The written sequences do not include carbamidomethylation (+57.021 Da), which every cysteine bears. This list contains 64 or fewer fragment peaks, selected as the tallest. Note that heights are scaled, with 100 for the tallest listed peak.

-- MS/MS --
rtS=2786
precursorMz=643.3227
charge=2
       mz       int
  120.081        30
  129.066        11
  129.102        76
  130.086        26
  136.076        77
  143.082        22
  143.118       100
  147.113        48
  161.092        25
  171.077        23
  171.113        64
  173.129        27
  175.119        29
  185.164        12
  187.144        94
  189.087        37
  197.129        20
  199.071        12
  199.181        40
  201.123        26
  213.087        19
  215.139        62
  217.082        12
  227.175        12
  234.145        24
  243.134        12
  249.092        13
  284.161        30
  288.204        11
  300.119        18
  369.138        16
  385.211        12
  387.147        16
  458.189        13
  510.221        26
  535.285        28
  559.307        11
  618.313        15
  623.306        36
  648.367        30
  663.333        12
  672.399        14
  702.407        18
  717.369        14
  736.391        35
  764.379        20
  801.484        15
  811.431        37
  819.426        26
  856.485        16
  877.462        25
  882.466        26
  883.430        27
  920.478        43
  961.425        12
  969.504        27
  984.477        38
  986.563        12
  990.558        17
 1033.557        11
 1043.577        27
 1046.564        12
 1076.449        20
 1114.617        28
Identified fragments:
y1 +K 147.113
y2 +S 234.145
y4 +M(ox)E 510.221
y5 +I 623.306
y6 +I 736.391
y7 +M(ox) 883.430
y8 +T 984.477
b2 +ST 189.087
b6 663.333
y1-H2O 129.102
y1-NH3 130.086
y5-CH4SO 559.307
y7-CH4SO 819.426
y8-CH4SO 920.478
y9-CH4SO 1033.557
b2-H2O 171.077
b3-H2O 284.161
b4-H2O 385.211
a2 161.092
Hits:
#1 STLTM(ox)IIM(ox)ESK, 0.99
Calculated monoisotopic mass: 1284.6305 Da
Error: +0.2 ppm
Matched intensity: 32%
Cleavages seen: 8 of 10
Order not shown by the fragments: S1-T2, M8-E9

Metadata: Peptides were produced with trypsin as the protease. Instrument used: Orbitrap Exploris 480. Fragmentation used: HCD.